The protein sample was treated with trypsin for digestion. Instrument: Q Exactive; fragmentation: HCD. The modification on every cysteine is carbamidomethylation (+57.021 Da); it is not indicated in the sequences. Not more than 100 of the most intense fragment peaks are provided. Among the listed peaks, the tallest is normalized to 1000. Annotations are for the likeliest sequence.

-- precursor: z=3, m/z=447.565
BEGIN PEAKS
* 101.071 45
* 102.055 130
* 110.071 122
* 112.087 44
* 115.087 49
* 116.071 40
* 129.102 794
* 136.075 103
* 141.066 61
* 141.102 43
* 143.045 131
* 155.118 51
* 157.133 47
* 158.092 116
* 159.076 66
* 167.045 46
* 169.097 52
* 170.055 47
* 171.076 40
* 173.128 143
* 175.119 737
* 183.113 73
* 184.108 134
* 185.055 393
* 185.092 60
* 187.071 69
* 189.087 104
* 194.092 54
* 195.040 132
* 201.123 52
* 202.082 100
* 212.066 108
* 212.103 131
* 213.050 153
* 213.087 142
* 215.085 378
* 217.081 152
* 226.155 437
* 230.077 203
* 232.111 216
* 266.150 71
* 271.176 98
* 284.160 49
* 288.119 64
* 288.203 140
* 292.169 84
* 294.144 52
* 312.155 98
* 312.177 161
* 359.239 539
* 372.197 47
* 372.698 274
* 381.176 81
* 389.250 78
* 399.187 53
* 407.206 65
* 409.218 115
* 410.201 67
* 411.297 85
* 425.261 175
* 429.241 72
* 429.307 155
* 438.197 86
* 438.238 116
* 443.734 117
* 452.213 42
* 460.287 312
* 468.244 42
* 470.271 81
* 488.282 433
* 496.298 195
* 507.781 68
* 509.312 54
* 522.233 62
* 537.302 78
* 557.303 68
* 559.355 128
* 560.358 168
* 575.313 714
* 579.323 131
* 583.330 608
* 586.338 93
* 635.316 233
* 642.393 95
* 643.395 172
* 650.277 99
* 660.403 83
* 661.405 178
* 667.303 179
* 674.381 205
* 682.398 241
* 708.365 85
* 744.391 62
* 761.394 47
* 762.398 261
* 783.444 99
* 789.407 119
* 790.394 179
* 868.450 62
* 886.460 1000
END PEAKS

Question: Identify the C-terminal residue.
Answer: Arginine (R).

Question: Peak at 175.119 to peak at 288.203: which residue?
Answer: The gap comes to 113.084. The residue that fits is leucine or isoleucine (L/I), residue mass 113.084.

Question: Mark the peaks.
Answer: 102.055 (imm E), 112.087 (imm R-NH3), 158.092 (y1-NH3), 175.119 (y1), 202.082 (a2), 212.066 (b2-H2O), 213.050 (b2-NH3), 230.077 (b2), 271.176 (y2-NH3), 288.119 (internal SEA), 288.203 (y2), 312.155 (internal PN(+0.98)V), 359.239 (y3), 399.187 (internal PN(+0.98)VS), 409.218 (y11+++), 438.197 (b4-NH3), 443.734 (y8++), 470.271 (y4-H2O), 488.282 (y4), 507.781 (y9++), 537.302 (internal PKPN(+0.98)V), 557.303 (y5-H2O), 575.313 (y5), 650.277 (b6-NH3), 667.303 (b6), 674.381 (y6), 789.407 (y7), 868.450 (y8-H2O), 886.460 (y8)

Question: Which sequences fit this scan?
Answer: DNPKPN(+0.98)VSEALR (very strong)